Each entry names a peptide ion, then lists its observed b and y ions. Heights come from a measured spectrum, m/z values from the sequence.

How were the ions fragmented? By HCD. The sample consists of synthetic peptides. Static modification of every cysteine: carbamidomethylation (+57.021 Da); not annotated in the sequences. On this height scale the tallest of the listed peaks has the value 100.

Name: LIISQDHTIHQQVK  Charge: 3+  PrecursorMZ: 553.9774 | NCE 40
[990.5479, 20] (y8)
[853.4890, 35] (y7)
[752.4413, 28] (y6)
[717.3784, 59] (y12²⁺)
[660.8364, 79] (y11²⁺)
[639.3573, 61] (y5)
[617.3204, 24] (y10²⁺)
[553.2911, 36] (y9²⁺)
[502.2984, 34] (y4)
[495.7776, 29] (y8²⁺)
[374.2398, 23] (y3)
[246.1812, 39] (y2)
[227.1754, 100] (b2)
[147.1128, 91] (y1)

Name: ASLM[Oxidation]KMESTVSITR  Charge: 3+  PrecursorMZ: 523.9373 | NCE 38
[1151.6089, 5] (y10)
[1023.5139, 15] (y9)
[892.4734, 13] (y8)
[807.3739, 4] (b7)
[763.4308, 17] (y7)
[706.3678, 2] (y12²⁺)
[676.3988, 10] (y6)
[575.3511, 40] (y5)
[547.2908, 2] (b5)
[476.2827, 100] (y4)
[419.1959, 5] (b4)
[389.2507, 14] (y3)
[276.1666, 15] (y2)
[272.1605, 4] (b3)
[175.1190, 32] (y1)
[159.0764, 12] (b2)

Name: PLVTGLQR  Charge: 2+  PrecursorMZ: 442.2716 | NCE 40
[786.4832, 52] (y7)
[673.3992, 100] (y6)
[574.3307, 68] (y5)
[473.2831, 23] (y4)
[416.2616, 3] (y3)
[310.2125, 6] (b3)
[303.1775, 6] (y2)
[211.1441, 74] (b2)
[175.1190, 57] (y1)

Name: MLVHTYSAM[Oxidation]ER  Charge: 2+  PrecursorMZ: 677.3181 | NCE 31
[1109.5044, 12] (y9)
[1050.4747, 1] (b9)
[1010.4360, 44] (y8)
[903.4393, 2] (b8)
[873.3771, 91] (y7)
[832.4022, 2] (b7)
[772.3294, 49] (y6)
[745.3702, 3] (b6)
[611.7979, 10] (y10²⁺)
[609.2661, 18] (y5)
[582.3068, 16] (b5)
[555.2559, 31] (y9²⁺)
[522.2341, 5] (y4)
[505.7216, 100] (y8²⁺)
[481.2592, 24] (b4)
[451.1969, 2] (y3)
[344.2002, 7] (b3)
[304.1616, 2] (y2)
[245.1318, 62] (b2)
[175.1190, 11] (y1)

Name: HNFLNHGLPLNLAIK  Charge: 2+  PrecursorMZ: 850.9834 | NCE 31
[1189.7052, 14] (y11)
[1075.6622, 15] (y10)
[938.6033, 15] (y9)
[933.4689, 80] (b8)
[820.3849, 11] (b7)
[782.4539, 26] (y14²⁺)
[768.4978, 47] (y7)
[721.3886, 68] (b13²⁺)
[685.8701, 97] (b12²⁺)
[629.3280, 100] (b11²⁺)
[626.3045, 16] (b5)
[572.3065, 8] (b10²⁺)
[512.2616, 9] (b4)
[467.2381, 28] (b8²⁺)
[399.1775, 12] (b3)
[331.2340, 28] (y3)
[260.1969, 15] (y2)
[252.1091, 71] (b2)
[147.1128, 37] (y1)

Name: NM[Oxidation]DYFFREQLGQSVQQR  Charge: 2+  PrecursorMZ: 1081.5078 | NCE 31
[1987.8967, 3] (b16)
[1172.6018, 10] (y10)
[1043.5592, 10] (y9)
[1024.4863, 3] (y16²⁺)
[950.9686, 9] (y15²⁺)
[915.5007, 8] (y8)
[893.4552, 100] (y14²⁺)
[811.9235, 3] (y13²⁺)
[802.4166, 16] (y7)
[664.8551, 3] (y11²⁺)
[617.3365, 8] (y5)
[431.2361, 5] (y3)
[377.1125, 4] (b3)
[303.1775, 4] (y2)
[175.1190, 20] (y1)

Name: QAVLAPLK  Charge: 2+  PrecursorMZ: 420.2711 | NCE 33
[693.4294, 4] (b7)
[580.3453, 9] (b6)
[483.2926, 43] (b5)
[412.2554, 4] (b4)
[357.2496, 100] (y3)
[260.1969, 10] (y2)
[147.1128, 41] (y1)

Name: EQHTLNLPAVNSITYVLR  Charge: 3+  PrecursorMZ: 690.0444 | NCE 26
[1304.6593, 2] (b12)
[1232.6997, 11] (y11)
[1217.6273, 3] (b11)
[1135.6470, 8] (y10)
[1103.5844, 15] (b10)
[1064.6099, 14] (y9)
[1004.5160, 29] (b9)
[965.5414, 71] (y8)
[933.4789, 2] (b8)
[851.4985, 37] (y7)
[836.4261, 68] (b7)
[764.4665, 31] (y6)
[723.3420, 18] (b6)
[709.3754, 4] (b13²⁺)
[652.8333, 16] (b12²⁺)
[651.3824, 100] (y5)
[616.8535, 43] (y11²⁺)
[609.2991, 10] (b5)
[552.2958, 12] (b10²⁺)
[550.3348, 25] (y4)
[532.8086, 2] (y9²⁺)
[502.7616, 25] (b9²⁺)
[496.2150, 2] (b4)
[483.2744, 3] (y8²⁺)
[467.2431, 22] (b8²⁺)
[418.7167, 9] (b7²⁺)
[395.1674, 4] (b3)
[387.2714, 8] (y3)
[382.7369, 2] (y6²⁺)
[288.2030, 8] (y2)
[258.1085, 2] (b2)
[175.1190, 6] (y1)